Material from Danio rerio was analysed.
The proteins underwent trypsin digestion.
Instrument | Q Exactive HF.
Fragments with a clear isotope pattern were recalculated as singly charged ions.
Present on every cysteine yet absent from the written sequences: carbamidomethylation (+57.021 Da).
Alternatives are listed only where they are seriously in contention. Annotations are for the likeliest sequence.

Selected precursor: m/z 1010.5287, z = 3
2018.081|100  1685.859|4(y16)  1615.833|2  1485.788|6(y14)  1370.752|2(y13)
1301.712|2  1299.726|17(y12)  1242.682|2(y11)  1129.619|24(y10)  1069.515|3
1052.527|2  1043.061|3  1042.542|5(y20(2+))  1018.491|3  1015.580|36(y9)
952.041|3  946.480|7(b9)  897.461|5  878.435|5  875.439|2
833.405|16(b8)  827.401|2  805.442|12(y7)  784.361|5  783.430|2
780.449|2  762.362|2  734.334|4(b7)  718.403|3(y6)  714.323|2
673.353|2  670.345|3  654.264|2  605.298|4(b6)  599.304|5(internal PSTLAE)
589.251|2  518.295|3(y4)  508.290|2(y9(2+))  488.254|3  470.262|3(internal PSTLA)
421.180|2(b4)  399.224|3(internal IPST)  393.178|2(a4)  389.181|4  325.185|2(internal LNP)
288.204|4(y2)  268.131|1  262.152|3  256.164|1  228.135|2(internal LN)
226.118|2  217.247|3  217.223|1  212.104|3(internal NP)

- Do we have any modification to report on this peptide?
  Yep: deamidation on N16.

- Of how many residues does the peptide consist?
  The peptide has 29 residues.

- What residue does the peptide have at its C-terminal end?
  Arginine, i.e. R.

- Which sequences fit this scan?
  #1 AYADALEVIPSTLAEN[Deamidated]AGLNPISTVTELR (98%)

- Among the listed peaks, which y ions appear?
  y2, y4, y6, y7, y9, y10, y11, y12, y13, y14, y16 and y20.

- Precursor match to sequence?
  We calculate m/z 1010.5274, so the error is +1.3 ppm.

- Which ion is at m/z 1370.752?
  m/z 1370.752 is due to y13, that is, the last 13 residues (AGLNPISTVTELR), charge 1+.

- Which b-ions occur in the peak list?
  b4, b6, b7, b8 and b9.